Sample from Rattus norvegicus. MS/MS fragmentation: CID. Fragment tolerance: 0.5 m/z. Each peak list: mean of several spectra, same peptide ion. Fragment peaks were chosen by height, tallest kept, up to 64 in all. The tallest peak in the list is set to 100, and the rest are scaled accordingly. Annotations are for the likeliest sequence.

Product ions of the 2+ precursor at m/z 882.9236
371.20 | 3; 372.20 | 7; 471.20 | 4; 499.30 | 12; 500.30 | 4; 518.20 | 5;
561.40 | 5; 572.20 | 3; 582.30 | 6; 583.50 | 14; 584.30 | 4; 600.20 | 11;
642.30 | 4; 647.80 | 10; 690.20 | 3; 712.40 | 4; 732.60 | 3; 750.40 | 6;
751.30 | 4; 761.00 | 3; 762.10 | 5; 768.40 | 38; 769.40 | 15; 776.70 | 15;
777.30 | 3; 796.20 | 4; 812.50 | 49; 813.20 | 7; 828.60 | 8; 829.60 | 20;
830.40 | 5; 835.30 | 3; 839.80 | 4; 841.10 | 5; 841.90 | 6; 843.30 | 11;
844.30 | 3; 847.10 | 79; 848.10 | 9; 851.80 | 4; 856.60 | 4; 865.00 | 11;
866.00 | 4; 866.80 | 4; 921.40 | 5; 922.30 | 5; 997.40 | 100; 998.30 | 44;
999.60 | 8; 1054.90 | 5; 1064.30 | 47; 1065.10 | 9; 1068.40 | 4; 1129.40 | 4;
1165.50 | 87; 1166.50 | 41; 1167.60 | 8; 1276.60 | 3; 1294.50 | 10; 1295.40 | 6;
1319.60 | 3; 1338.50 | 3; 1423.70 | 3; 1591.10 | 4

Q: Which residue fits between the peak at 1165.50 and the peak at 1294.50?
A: The step is 129.00; glutamate (E) has residue mass 129.04 and matches it.

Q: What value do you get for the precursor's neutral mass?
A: Taking the proton mass 1.00728 off the m/z and then multiplying by 2 gives 1763.833 Da.

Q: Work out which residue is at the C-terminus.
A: Arginine, symbol R.

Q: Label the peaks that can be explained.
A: y9 = 843.30; y11 +PG = 997.40; y11++ = 499.30; y12 +A = 1068.40; y13 +P = 1165.50; y13++ = 583.50; y14 +E = 1294.50; y14++ = 647.80; y15 +E = 1423.70; y15++ = 712.40; b4 = 471.20; b5 +E = 600.20; b7 +PA = 768.40; b9 +PG = 922.30; b14 = 1319.60; y14-H2O = 1276.60; b5-H2O = 582.30; b7-H2O = 750.40; a5 = 572.20; b7 isotope = 769.40; y9 isotope = 844.30; y11 isotope = 998.30; y13 isotope = 1166.50; y14 isotope = 1295.40

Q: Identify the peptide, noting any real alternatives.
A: EVLEEPAPGPGGADAAER
Estimated probability: 0.99
Also possible: none close

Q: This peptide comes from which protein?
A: Multidrug and toxin extrusion protein 1 (Slc47a1, Q5I0E9), residues 2 to 19.